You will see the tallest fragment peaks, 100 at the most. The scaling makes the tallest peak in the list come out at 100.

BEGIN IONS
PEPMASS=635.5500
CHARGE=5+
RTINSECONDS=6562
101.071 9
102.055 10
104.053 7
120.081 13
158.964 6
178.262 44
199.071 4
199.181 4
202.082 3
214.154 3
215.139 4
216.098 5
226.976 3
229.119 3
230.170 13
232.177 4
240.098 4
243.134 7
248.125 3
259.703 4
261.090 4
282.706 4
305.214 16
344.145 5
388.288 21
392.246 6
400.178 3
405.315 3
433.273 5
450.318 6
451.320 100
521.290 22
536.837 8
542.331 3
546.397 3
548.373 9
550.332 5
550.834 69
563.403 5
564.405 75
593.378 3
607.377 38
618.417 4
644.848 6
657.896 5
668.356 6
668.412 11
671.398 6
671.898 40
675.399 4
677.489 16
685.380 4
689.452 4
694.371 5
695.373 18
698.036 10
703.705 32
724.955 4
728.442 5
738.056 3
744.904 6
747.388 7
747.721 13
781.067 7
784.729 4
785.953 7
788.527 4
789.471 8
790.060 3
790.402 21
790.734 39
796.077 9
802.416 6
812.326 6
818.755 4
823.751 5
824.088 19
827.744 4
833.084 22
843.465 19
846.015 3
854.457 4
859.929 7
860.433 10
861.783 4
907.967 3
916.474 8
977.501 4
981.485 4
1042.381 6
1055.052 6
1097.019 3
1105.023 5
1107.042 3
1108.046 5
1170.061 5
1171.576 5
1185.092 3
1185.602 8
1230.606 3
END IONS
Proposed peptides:
1. (tmtpro)-SEFK(tmtpro)LELDDVTSNMEQIIK(tmtpro) with a sodium ion in place of a proton (+21.982 Da) (unlocalised), probability 90%
Assigned peaks: 101.071 (Imm-Q); 102.055 (Imm-E); 104.053 (Imm-M); 120.081 (Imm-F); 202.082 (internal SN); 215.139 (internal LE-CO); 229.119 (internal LD); 243.134 (internal LE); 282.706 (y_2++); 305.214 (tag ion); 344.145 (internal LDD); 392.246 (b_1); 451.320 (y_1); 521.290 (b_2); 546.397 (y_2-H2O); 550.834 (b_4++); 564.405 (y_2); 607.377 (b_5++); 644.848 (y_8++); 668.356 (b_3); 671.898 (b_6++); 677.489 (y_3); 695.373 (y_9++); 728.442 (b_7++); 744.904 (y_10++); 785.953 (b_8++); 788.527 (y_4-NH3); 802.416 (y_11++); 843.465 (b_9++); 859.929 (y_12++); 860.433 (y_12++ isotope); 907.967 (y_13-NH3++); 916.474 (y_13++); 1185.092 (b_15++); 1185.602 (b_15++ isotope)

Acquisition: Biological source: Mus musculus. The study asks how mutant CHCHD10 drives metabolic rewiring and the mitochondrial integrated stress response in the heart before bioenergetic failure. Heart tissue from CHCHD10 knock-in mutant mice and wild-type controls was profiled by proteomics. The sample: material: heart. Proteins were cut into peptides with trypsin. Which instrument and fragmentation? Orbitrap Fusion Lumos and HCD.